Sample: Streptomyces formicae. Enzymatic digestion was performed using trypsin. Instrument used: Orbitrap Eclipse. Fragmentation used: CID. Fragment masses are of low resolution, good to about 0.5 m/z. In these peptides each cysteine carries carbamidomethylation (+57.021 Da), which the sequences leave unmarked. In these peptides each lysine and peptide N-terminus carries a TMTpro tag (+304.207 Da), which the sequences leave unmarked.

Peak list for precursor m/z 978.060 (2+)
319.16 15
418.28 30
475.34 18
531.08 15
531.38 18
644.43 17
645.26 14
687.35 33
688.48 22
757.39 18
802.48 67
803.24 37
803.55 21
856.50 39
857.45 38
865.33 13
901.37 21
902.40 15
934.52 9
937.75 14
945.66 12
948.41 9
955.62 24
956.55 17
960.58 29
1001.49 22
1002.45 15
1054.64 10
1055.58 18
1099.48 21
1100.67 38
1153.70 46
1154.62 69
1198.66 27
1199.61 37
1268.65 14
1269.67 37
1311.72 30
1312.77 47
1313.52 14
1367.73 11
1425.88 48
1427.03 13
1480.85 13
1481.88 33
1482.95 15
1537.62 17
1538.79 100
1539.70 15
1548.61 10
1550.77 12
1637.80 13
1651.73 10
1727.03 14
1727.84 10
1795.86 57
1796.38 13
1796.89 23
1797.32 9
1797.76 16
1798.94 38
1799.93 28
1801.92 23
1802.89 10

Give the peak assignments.
319.16: y3; 531.38: y5; 644.43: y6; 757.39: y7; 856.50: y8; 955.62: y9; 1054.64: y10; 1153.70: y11; 1268.65: y12; 1480.85: y14; 418.28: b1; 475.34: b2; 687.35: b4; 802.48: b5; 901.37: b6; 1099.48: b8; 1198.66: b9; 1311.72: b10; 902.40: b6 M+1; 956.55: y9 M+1

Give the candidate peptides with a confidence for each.
LGPDDVVVVLLPDSGR
Conf.: 99%

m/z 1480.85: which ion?
The signal at m/z 1480.85 corresponds to y14, namely the last 14 residues (PDDVVVVLLPDSGR), charge 1+.

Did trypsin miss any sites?
It has none.